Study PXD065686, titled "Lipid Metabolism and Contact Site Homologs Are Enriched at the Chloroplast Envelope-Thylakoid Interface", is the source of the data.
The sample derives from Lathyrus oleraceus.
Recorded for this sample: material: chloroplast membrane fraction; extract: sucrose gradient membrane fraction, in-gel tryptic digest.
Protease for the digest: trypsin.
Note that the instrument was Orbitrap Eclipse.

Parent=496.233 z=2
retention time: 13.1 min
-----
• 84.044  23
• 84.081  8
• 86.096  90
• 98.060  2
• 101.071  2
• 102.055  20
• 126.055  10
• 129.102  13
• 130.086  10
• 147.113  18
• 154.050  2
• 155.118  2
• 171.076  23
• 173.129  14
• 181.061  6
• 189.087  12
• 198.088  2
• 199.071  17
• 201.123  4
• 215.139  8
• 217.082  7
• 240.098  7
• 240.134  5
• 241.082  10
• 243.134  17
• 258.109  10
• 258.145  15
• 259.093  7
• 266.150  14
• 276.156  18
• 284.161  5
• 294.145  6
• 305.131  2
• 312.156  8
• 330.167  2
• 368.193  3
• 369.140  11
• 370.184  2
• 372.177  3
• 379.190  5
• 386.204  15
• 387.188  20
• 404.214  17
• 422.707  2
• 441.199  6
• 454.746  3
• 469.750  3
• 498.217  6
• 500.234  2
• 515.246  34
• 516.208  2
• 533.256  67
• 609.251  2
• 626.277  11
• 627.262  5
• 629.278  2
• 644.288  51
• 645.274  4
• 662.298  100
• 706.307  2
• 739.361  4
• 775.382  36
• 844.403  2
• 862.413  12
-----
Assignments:
imm E-H2O: 84.044
imm K-NH3: 84.081
imm L/I: 86.096
imm Q: 101.071
a1: 102.055
y1-H2O: 129.102
y1-NH3: 130.086
y1: 147.113
int. SL-CO: 173.129
a2: 189.087
b2-H2O: 199.071
int. SL: 201.123
int. LE-CO: 215.139
b2: 217.082
int. EQ-H2O: 240.098
int. EE-H2O: 241.082
int. LE: 243.134
int. EQ: 258.109
y2-H2O: 258.145
int. EE: 259.093
y2: 276.156
b3-H2O: 312.156
b3: 330.167
int. LEE: 372.177
y6-H2O^2: 379.190
y3-H2O: 386.204
y3-NH3: 387.188
y3: 404.214
y7-H2O^2: 422.707
b4-H2O: 441.199
int. LEEQ: 500.234
y4-H2O: 515.246
y4: 533.256
y5-H2O: 644.288
y5-NH3: 645.274
y5: 662.298
y6: 775.382
y7-H2O: 844.403
y7: 862.413
Call: ESLEEQEK, probability 0.99
PTMs: none
Monoisotopic mass: 990.4506 Da
Matched intensity: 84%
Bond coverage: 7 of 7
Neutral mass: 990.451 Da
Residues the ladder does not order: none